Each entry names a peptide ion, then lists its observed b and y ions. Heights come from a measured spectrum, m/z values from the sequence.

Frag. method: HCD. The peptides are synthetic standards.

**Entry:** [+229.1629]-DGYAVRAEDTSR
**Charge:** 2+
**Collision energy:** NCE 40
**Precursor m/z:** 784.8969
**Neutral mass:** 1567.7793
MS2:
175.1190:65 (y1)
262.1510:9 (y2)
345.1971:41 (b1)
363.1987:100 (y3)
402.2186:11 (b2)
446.2479:6 (b6²⁺)
478.2256:17 (y4)
546.2878:7 (b8²⁺)
565.2819:20 (b3)
603.8013:50 (b9²⁺)
612.8020:87 (y11²⁺)
636.3190:29 (b4)
678.3053:12 (y6)
697.8411:7 (b11²⁺)
735.3875:21 (b5)
891.4886:7 (b6)
1206.5952:23 (b9)

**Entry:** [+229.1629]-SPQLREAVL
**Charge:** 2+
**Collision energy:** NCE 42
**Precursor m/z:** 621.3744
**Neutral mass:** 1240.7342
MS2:
132.1019:8 (y1)
231.1703:16 (y2)
317.2022:71 (b1)
406.2530:32 (b5²⁺)
414.2550:2 (b2)
463.2769:2 (y8²⁺)
470.7743:23 (b6²⁺)
506.2929:26 (b7²⁺)
542.3136:100 (b3)
555.8271:12 (b8²⁺)
587.3511:9 (y5)
655.3976:29 (b4)
700.4352:8 (y6)
828.4938:5 (y7)
925.5466:62 (y8)
1011.5784:1 (b7)

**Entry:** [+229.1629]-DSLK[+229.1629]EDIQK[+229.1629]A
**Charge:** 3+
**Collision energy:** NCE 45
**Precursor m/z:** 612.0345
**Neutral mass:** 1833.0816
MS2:
345.1971:75 (b1)
432.2292:50 (b2)
447.3128:35 (y2)
451.7892:7 (b4²⁺)
516.3105:15 (b5²⁺)
545.3132:22 (b3)
573.8240:100 (b6²⁺)
575.3714:28 (y3)
630.3660:8 (b7²⁺)
645.3951:2 (y7²⁺)
688.4555:30 (y4)
694.3953:8 (b8²⁺)
745.4531:15 (y9²⁺)
803.4824:20 (y5)
932.5250:7 (y6)
1146.6406:11 (b6)

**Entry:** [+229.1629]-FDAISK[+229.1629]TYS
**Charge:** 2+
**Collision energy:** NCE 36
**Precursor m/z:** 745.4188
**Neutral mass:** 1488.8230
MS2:
377.2386:29 (b1)
492.2656:100 (b2)
557.3031:2 (y8²⁺)
560.8420:38 (b6²⁺)
563.3027:55 (b3)
611.3658:40 (b7²⁺)
676.3867:41 (b4)
692.8975:31 (b8²⁺)
727.4188:17 (y4)
763.4188:16 (b5)
814.4508:37 (y5)
927.5349:13 (y6)
998.5720:31 (y7)
1113.5989:18 (y8)

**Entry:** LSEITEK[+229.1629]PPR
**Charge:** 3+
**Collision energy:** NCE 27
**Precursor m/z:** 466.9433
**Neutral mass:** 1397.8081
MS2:
175.1190:4 (y1)
201.1234:13 (b2)
330.1660:6 (b3)
363.7448:10 (y4²⁺)
369.2245:12 (y3)
428.2661:9 (y5²⁺)
478.7899:48 (y6²⁺)
535.3320:40 (y7²⁺)
599.8533:72 (y8²⁺)
643.3693:100 (y9²⁺)

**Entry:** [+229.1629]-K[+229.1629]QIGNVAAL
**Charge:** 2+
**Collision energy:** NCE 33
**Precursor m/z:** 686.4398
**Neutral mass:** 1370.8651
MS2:
132.1019:2 (y1)
203.1390:4 (y2)
274.1761:1 (y3)
443.2997:4 (b4²⁺)
500.3212:51 (b5²⁺)
549.8554:66 (b6²⁺)
585.3740:100 (b7²⁺)
587.4281:3 (b1)
620.8925:57 (b8²⁺)
715.4867:2 (b2)
828.5707:2 (b3)
885.5922:1 (b4)
999.6351:3 (b5)
1098.7035:2 (b6)
1169.7407:1 (b7)

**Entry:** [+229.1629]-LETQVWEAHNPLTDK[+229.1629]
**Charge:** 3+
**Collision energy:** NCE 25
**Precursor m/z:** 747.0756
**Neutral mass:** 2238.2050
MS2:
376.2757:17 (y1)
527.2982:8 (y7²⁺)
562.8167:8 (y8²⁺)
592.3503:8 (y3)
662.3484:33 (b9²⁺)
719.3698:100 (b10²⁺)
720.3777:42 (y10²⁺)
800.4716:17 (b5)
802.4872:83 (y5)
916.5301:17 (y6)
1115.5934:8 (b7)
1186.6306:17 (b8)

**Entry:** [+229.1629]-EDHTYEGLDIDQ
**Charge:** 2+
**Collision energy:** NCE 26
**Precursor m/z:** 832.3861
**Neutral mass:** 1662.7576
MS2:
147.0764:5 (y1)
262.1034:9 (y2)
375.1874:2 (y3)
474.2397:4 (b2)
490.2144:2 (y4)
502.7298:11 (b6²⁺)
531.2405:20 (b7²⁺)
587.7825:8 (b8²⁺)
611.2986:6 (b3)
645.2960:100 (b9²⁺)
660.3199:2 (y6)
701.8380:11 (b10²⁺)
712.3463:8 (b4)
759.3515:44 (b11²⁺)
789.3625:1 (y7)
875.4097:10 (b5)
952.4258:1 (y8)
1004.4523:13 (b6)
1061.4738:6 (b7)
1174.5577:9 (b8)
1289.5847:13 (b9)
1402.6688:4 (b10)
1517.6957:5 (b11)

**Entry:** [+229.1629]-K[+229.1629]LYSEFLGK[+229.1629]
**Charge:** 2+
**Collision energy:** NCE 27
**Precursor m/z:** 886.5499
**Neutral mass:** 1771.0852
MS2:
376.2757:55 (y1)
433.2972:100 (y2)
546.3813:31 (y3)
587.4281:90 (b1)
613.8629:7 (b6²⁺)
670.4049:14 (b7²⁺)
693.4497:49 (y4)
700.5121:47 (b2)
822.4922:15 (y5)
863.5755:41 (b3)
909.5243:34 (y6)
950.6075:10 (b4)
1072.5876:24 (y7)
1079.6501:30 (b5)
1185.6716:39 (y8)
1226.7185:14 (b6)
1339.8026:28 (b7)
1396.8241:12 (b8)

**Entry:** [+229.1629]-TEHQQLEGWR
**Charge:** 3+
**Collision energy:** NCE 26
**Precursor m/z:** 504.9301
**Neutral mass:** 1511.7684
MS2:
175.1190:9 (y1)
299.1633:31 (b3²⁺)
363.1926:81 (b4²⁺)
418.2197:35 (y3)
427.2219:65 (b5²⁺)
458.7354:14 (y7²⁺)
460.2605:35 (b2)
483.7639:20 (b6²⁺)
547.2623:54 (y4)
548.2852:29 (b7²⁺)
576.7960:11 (b8²⁺)
597.3194:100 (b3)
660.3464:72 (y5)
725.3780:22 (b4)
788.4050:76 (y6)
916.4636:17 (y7)

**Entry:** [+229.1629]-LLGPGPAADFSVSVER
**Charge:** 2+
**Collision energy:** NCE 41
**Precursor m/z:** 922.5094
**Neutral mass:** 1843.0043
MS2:
175.1190:31 (y1)
304.1616:5 (y2)
343.2543:100 (b1)
403.2299:2 (y3)
456.3383:48 (b2)
490.2620:9 (y4)
513.3598:38 (b3)
589.3304:5 (y5)
610.4125:2 (b4)
667.4340:24 (b5)
676.3624:7 (y6)
823.4308:65 (y7)
835.5239:7 (b7)
906.5610:5 (b8)
938.4578:8 (y8)
1009.4949:8 (y9)
1021.5880:17 (b9)
1080.5320:4 (y10)
1168.6564:3 (b10)
1177.5848:11 (y11)
1234.6062:10 (y12)
1255.6884:3 (b11)
1331.6591:19 (y13)
1388.6804:23 (y14)
1501.7645:15 (y15)
1669.8999:2 (b15)